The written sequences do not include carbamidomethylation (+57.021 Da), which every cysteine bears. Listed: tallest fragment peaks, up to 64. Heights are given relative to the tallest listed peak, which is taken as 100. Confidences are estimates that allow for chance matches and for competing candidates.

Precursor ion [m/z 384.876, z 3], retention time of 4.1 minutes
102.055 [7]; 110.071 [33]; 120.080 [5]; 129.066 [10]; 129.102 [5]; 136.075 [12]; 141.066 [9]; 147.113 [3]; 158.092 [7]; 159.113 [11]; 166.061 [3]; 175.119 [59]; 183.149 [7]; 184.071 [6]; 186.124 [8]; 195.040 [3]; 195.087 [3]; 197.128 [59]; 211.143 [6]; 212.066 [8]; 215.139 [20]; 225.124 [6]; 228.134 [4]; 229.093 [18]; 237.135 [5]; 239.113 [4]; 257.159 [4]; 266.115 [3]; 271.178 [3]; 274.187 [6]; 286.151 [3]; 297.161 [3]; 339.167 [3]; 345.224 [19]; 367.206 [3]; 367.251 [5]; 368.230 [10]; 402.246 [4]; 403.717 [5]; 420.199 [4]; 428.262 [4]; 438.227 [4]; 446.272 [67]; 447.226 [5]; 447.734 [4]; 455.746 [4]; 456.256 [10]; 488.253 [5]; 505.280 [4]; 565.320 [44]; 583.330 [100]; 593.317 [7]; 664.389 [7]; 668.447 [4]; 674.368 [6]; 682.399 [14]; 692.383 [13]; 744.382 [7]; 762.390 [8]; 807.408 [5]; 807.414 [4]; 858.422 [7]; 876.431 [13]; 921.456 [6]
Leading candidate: ELNNVHTAVR (confident, 99%)
Molecular formula: C48H81N17O16
Share of listed intensity explained: 58%
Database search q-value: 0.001
Precursor neutral mass: 1151.606 Da
Fragment assignments: 175.119 is y1 +R, 274.187 is y2 +V, 345.224 is y3 +A, 446.272 is y4 +T, 583.330 is y5 +H, 682.399 is y6 +V, 455.746 is y8²⁺ +NN, 158.092 is y1-NH3, 257.159 is y2-NH3, 428.262 is y4-H2O, 565.320 is y5-H2O, 664.389 is y6-H2O, 225.124 is b2-H2O, 339.167 is b3-H2O, 102.055 is a1, 215.139 is a2, 228.134 is internal LN, 229.093 is internal NN, 237.135 is internal VH, 239.113 is internal HT, 110.071 is immonium H

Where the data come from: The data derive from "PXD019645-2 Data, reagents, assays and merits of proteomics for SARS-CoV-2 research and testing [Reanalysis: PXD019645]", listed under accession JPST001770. The proteins underwent trypsin digestion. Measured on Orbitrap Fusion Lumos.